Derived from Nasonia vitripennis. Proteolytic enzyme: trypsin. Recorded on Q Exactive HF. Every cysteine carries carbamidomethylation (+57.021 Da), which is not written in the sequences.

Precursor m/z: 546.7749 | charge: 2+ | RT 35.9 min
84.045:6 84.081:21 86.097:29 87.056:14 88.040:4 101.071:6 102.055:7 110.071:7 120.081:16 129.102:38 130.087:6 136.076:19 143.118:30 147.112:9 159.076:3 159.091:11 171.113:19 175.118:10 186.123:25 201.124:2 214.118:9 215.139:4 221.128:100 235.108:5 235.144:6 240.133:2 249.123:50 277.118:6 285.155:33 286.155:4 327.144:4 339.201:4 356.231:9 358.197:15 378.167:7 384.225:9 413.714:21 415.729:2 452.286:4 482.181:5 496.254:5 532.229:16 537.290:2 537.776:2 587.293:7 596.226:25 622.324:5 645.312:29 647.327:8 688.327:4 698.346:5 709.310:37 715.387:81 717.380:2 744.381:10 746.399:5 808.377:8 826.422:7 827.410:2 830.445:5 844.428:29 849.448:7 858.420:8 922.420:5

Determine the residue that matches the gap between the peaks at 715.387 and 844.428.
A residue mass of 129.043, that of glutamate (E), matches the observed gap of 129.041.

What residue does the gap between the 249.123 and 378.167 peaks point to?
A residue mass of 129.043, that of glutamate (E), matches the observed gap of 129.044.

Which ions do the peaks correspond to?
221.128	a2
715.387	y5
249.123	b2
129.102	y1-H2O
844.428	y6
413.714	y6-H2O^2+
84.081	imm K-NH3
120.081	imm F
358.197	y5^2+
159.091	imm W
147.112	y1
378.167	b3
102.055	imm E
826.422	y6-H2O
84.045	imm E-H2O
130.087	y1-NH3
277.118	int FE
496.254	y7^2+
827.410	y6-NH3
537.776	precursor-H2O^2+

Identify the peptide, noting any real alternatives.
TFEPWREK - probable
Probable second peptide in the scan: GLNVINCM[Oxidation]R/2 at m/z 546.77, with b2 171.113, y1 175.118, b3 285.155, b4 384.225, y3 482.181, y4 596.226, y5 709.310, y6 808.377, y7 922.420